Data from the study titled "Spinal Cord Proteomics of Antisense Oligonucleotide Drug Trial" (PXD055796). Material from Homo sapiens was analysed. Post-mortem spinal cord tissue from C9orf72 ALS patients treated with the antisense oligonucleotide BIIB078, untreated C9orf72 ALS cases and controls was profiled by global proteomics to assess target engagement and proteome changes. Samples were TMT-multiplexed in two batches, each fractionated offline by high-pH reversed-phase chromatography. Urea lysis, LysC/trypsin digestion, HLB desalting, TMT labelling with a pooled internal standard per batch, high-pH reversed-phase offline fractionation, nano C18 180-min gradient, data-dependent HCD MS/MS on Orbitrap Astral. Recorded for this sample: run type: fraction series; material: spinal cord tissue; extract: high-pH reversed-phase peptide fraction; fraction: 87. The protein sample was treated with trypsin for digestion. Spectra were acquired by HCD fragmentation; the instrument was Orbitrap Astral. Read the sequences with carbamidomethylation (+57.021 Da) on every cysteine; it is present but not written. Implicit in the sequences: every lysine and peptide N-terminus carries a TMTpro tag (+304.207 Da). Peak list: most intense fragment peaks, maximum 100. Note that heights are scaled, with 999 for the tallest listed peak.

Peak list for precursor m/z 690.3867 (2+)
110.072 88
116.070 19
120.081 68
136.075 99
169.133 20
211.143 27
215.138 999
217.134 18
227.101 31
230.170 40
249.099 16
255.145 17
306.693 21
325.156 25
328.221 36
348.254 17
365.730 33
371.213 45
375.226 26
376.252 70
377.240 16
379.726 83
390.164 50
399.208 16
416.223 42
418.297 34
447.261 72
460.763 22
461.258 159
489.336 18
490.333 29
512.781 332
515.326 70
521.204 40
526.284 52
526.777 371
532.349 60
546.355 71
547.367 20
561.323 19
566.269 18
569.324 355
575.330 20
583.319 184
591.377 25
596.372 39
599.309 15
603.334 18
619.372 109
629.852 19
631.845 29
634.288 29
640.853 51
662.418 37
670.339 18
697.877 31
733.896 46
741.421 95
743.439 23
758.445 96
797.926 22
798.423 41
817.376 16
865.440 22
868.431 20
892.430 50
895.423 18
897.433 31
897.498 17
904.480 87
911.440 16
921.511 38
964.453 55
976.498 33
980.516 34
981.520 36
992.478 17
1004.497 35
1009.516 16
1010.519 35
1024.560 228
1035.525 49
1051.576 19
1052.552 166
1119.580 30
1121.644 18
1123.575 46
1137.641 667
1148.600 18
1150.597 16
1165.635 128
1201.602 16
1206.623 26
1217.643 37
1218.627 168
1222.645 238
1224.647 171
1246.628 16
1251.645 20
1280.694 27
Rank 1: ARPEYMLPV (0.99)
Mods: only the fixed ones
Chemical formula: C57[13C]7H103N13[15N]2O16S
Theoretical neutral mass: 1378.7603 Da
Explained intensity: 54%
Bonds covered: 7 of 8
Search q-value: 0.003
Source protein: Glycogen phosphorylase, brain form (PYGB, P11216)
Position in protein: 193-201
Observed mass: 1378.759 Da
Peak annotations: 215.138 y2, 328.221 y3, 376.252 b1, 532.349 b2, 758.445 b4, 379.726 b4++, 921.511 b5, 461.258 b5++, 1052.552 b6, 526.777 b6++, 1165.635 b7, 583.319 b7++, 631.845 b8++, 515.326 b2-NH3, 741.421 b4-NH3, 371.213 b4-NH3++, 904.480 b5-NH3, 1035.525 b6-NH3, 1148.600 b7-NH3, 348.254 a1, 1024.560 a6, 1137.641 a7, 390.164 PEY internal, 521.204 PEYM internal, 634.288 PEYML internal, 136.075 imm. Y